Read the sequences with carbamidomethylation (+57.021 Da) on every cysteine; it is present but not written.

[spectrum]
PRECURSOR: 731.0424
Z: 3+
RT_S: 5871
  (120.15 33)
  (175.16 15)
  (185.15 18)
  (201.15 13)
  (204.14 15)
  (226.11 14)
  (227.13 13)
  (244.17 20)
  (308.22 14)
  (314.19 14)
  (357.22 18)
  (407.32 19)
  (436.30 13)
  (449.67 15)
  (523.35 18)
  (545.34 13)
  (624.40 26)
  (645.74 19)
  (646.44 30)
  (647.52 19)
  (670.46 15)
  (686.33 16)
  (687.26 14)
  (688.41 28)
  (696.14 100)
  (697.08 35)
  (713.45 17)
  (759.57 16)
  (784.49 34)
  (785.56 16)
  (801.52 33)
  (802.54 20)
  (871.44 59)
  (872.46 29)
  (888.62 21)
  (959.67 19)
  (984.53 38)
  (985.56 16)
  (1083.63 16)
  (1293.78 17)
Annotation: 175.16 [y1] | 436.30 [y4] | 523.35 [y5] | 624.40 [y6] | 871.44 [y8] | 984.53 [y9] | 1083.63 [y10] | 1293.78 [y12] | 696.14 [y13^2] | 244.17 [b2] | 357.22 [b3] | 688.41 [b6] | 801.52 [b7] | 226.11 [b2-H2O] | 670.46 [b6-H2O] | 784.49 [y7 or b14^2] | 120.15 [immonium F] | 802.54 [b7 M+1] | 872.46 [y8 M+1] | 985.56 [y9 M+1]
Proposed sequence: QDIPSFLPPLVLSCTSSSSR - very strong, 99%
Molecular formula: C95H155N25O32S; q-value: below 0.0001; Protein: RNA helicase (DDX3X, A0A125YSI7); Organism: Toxoplasma gondii; Neutral mass: 2190.105 Da; Order not fixed by the main ion series: Q1-D2, P4-F6, P9-L10, S13-C14

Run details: This one is from Toxoplasma gondii. Digestion protease: trypsin. MS/MS acquired on Orbitrap Eclipse. Fragments were measured at unit resolution, so match them within 0.5 m/z.